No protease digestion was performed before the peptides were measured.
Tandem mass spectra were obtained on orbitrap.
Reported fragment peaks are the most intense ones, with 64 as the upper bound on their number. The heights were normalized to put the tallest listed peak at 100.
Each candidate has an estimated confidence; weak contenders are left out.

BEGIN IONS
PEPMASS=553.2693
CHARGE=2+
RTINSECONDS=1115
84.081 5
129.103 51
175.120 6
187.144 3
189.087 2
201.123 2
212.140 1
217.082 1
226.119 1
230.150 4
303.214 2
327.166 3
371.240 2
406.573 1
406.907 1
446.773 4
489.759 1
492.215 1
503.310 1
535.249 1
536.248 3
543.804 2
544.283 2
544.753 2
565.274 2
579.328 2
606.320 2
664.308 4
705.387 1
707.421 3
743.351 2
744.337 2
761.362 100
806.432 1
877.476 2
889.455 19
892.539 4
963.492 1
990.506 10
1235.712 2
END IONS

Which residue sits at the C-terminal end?
R (arginine).

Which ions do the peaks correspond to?
761.362 is y6+, 889.455 is y7+, 990.506 is y8+, 175.120 is y1+, 84.081 is immonium K-NH3, 230.150 is internal-TK, 664.308 is y5+, 536.248 is y4+, 327.166 is b3-H2O+, 189.087 is a2+, 744.337 is y6-NH3+, 544.753 is precursor-NH3++, 743.351 is y6-H2O+, 212.140 is internal-TK-H2O, 226.119 is internal-PQ, 217.082 is b2+

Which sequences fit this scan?
DTKPQTMER
How sure: 0.99

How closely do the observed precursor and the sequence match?
Error in ppm: +0.6 (calculated m/z 553.2690).

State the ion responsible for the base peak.
m/z 761.362 is identified as y6+, representing the last 6 residues (PQTMER), charge 1+.